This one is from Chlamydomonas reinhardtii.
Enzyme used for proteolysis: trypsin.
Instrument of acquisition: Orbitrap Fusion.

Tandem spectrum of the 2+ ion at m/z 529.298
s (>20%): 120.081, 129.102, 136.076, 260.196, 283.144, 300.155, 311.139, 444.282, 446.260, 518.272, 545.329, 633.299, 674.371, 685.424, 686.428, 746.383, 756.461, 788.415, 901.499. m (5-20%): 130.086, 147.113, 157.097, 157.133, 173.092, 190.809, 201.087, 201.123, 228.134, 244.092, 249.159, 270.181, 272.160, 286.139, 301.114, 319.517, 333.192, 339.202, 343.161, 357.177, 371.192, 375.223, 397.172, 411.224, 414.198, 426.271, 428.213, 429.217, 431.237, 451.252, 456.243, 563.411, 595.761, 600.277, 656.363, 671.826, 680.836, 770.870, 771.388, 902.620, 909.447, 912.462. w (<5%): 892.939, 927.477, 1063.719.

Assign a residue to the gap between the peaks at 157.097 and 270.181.
Delta = 113.084; match: leucine or isoleucine (L/I) (residue mass 113.084).

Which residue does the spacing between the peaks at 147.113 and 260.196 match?
Gap 113.083: leucine or isoleucine (L/I), residue mass 113.084.

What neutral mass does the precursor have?
Result 1056.581 Da; calc: (m/z − 1.00728) × 2.

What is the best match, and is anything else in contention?
GVINEVADLK [99%]

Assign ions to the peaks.
a2 = 129.102 | y1-17 = 130.086 | y1 = 147.113 | b2 = 157.097 | y2 = 260.196 | b3 = 270.181 | int VAD = 286.139 | int EVA = 300.155 | int NEV = 343.161 | int INE = 357.177 | y3 = 375.223 | int NEVA = 414.198 | y4 = 446.260 | y8^2 = 451.252 | int VINE = 456.243 | y5 = 545.329 | y6-18 = 656.363 | y6 = 674.371 | y7-17 = 771.388 | y7 = 788.415 | y8 = 901.499

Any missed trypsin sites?
None were missed.

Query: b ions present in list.
b2 and b3.

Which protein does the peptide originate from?
Brix domain-containing protein (CHLRE_02g095400v5, A0A2K3E1Y3), residues 128 to 137.

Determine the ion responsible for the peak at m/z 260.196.
The signal at m/z 260.196 is annotated y2: the last 2 residues (LK), charge 1+.